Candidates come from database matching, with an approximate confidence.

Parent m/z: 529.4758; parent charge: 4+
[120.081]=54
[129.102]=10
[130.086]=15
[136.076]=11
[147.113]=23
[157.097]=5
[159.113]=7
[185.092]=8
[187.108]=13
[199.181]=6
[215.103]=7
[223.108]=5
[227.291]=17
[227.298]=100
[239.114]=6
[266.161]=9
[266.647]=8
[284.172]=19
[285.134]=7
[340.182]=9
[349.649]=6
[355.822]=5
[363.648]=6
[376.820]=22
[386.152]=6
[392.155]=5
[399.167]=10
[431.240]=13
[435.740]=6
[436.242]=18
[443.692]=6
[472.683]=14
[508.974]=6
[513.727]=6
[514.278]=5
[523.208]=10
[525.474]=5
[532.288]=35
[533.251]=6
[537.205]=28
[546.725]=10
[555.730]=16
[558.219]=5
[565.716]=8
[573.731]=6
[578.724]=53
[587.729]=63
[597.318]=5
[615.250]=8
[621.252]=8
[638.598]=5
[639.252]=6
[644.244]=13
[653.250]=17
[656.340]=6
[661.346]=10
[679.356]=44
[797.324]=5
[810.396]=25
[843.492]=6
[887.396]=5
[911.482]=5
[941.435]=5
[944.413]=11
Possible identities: {"PSQM[+15.9949]EHAM[+15.9949]ETMMFTFHK": "99%"}
Modified residues: oxidation on M4 and oxidation on M8 | Elemental formula: C90H135N23O28S4 | Calculated mass: 2113.8730 Da | Mass error: +0.5 ppm | Explained intensity: 58% | Cleavages seen: 12 of 16 | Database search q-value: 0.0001 | Protein's organism: Homo sapiens | Observed mass: 2113.874 Da | Order taken from the database: P1-S2, Q3-H6
Peak annotations: 120.081 -> F immonium, 129.102 -> y1-H2O, 130.086 -> y1-NH3, 147.113 -> y1, 157.097 -> a2, 185.092 -> b2, 266.161 -> y2-H2O, 266.647 -> y4++, 284.172 -> y2, 285.134 -> int FH, 340.182 -> y5++, 363.648 -> b6++, 399.167 -> b7++, 431.240 -> y3, 472.683 -> b8++, 514.278 -> y4-H2O, 532.288 -> y4, 533.251 -> int FTFH, 537.205 -> b9++, 578.724 -> b10-H2O++, 587.729 -> b10++, 644.244 -> b11-H2O++, 653.250 -> b11++, 661.346 -> y5-H2O, 679.356 -> y5, 797.324 -> b7, 810.396 -> y6, 941.435 -> y7

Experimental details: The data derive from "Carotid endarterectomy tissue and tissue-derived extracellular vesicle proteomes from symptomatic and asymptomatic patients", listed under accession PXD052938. The specimen is from Homo sapiens. Proteolysis: trypsin. MS instrument: Orbitrap Exploris 480 | fragmentation: HCD.